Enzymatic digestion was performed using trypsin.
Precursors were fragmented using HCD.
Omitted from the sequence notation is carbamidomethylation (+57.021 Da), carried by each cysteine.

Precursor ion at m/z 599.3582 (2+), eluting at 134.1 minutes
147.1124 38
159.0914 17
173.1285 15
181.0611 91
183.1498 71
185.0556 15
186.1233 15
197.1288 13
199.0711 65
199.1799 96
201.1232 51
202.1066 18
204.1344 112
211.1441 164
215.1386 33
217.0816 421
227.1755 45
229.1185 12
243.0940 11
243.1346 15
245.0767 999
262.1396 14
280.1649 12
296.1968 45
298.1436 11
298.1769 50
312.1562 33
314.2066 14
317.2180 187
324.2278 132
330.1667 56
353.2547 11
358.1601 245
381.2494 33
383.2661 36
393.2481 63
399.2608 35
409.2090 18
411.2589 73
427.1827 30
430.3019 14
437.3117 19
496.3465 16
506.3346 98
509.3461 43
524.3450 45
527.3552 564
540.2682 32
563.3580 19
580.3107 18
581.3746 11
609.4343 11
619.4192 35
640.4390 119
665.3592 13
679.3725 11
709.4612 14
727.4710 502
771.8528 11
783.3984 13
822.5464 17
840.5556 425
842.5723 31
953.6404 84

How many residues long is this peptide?
It has 11 residues.

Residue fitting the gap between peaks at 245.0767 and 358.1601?
Subtraction gives 113.0834, which matches the residue mass of leucine or isoleucine (L/I) (113.0841).

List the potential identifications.
DEILSLPLLGK (confident)

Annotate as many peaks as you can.
147.11 y1 +K; 204.13 y2 +G; 317.22 y3 +L; 430.30 y4 +L; 527.36 y5 +P; 640.44 y6 +L; 727.47 y7 +S; 840.56 y8 +L; 953.64 y9 +I; 245.08 b2 +DE; 358.16 b3 +I; 186.12 y2-18; 709.46 y7-18; 822.55 y8-18; 540.27 b5-18; 217.08 a2; 330.17 a3; 173.13 LS-28 internal; 183.15 LP-28 internal; 199.18 IL-28 internal; 201.12 LS internal; 211.14 LP internal; 215.14 EI-28 internal; 227.18 IL internal; 243.13 EI internal; 280.16 SLP-18 internal; 296.20 ILS-18 internal; 298.18 SLP internal; 314.21 ILS internal; 324.23 LPL internal; 381.25 PLLG internal; 411.26 LSLP internal; 437.31 LPLL internal

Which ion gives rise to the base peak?
For m/z 245.0767, the assignment is b2: the first 2 residues (DE), charge 1+.

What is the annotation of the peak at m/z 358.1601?
m/z 358.1601 is assigned as b3, that is, the first 3 residues (DEI), charge 1+.

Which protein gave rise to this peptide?
LexA repressor (lexA, Q6MHM9, Bdellovibrio bacteriovorus), residues 106 to 116.

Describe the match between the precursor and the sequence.
We calculate m/z 599.3581, so the error is +0.2 ppm.